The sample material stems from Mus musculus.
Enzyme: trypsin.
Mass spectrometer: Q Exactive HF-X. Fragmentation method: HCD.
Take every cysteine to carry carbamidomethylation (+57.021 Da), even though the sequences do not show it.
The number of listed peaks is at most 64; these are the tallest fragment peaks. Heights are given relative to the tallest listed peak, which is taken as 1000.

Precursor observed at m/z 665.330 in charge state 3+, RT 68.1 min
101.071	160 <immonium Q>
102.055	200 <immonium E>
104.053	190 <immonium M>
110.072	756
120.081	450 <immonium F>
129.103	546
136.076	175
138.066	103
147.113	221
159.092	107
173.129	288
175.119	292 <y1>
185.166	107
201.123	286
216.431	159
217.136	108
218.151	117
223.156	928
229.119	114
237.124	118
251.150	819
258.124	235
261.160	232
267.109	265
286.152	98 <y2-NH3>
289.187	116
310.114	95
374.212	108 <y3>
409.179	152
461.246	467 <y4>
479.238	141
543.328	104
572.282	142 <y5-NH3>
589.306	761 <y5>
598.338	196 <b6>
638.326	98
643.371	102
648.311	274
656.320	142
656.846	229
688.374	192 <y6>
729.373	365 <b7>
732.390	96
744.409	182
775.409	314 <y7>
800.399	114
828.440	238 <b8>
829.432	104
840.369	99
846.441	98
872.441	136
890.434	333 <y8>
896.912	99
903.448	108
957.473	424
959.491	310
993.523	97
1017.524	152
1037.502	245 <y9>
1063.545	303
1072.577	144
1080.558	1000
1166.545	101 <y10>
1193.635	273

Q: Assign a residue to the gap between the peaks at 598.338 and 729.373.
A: The residue mass of methionine (M) is 131.040, which matches the gap of 131.035.

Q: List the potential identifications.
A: KNGVQAMVEFDSVQSAQR (99%)
Probably co-isolated: HISDTVFLEAAK (2+, m/z 665.86): y1 147.113, y2 218.151, b2 251.150, y3 289.187, b7 800.399, y9 993.523, y10 1080.558, y11 1193.635